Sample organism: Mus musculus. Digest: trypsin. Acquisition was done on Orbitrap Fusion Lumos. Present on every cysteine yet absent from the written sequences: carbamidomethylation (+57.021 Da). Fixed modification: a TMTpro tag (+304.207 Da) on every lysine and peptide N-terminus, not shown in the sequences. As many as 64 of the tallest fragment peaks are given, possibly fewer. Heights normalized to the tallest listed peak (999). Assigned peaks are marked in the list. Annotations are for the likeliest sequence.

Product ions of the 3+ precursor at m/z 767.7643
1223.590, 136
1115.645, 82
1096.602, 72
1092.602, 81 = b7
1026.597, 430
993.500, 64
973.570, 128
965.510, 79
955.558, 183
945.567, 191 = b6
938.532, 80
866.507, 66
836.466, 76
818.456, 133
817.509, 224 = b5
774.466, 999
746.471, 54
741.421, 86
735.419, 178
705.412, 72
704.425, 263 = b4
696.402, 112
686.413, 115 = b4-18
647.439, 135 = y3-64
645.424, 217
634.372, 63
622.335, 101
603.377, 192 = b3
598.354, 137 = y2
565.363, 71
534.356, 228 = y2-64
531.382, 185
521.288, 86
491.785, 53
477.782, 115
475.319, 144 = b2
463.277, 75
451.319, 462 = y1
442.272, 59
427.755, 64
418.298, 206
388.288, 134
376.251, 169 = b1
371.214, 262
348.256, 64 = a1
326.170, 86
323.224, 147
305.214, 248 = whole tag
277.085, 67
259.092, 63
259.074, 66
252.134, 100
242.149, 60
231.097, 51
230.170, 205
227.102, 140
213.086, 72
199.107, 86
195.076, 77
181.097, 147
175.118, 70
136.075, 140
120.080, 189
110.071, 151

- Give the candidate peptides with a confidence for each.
  AVQTLQM[+15.9949]ELQQIM[+15.9949]K
Chance of being right: 0.99
Another precursor seems to contribute: SETITEEELVGLMNK (3+), giving b2 at 521.288; y2 at 565.363; b3 at 622.335; y3 at 696.402; b4 at 735.419; b5 at 836.466; y5 at 866.507; b6 at 965.510; b8 at 1223.590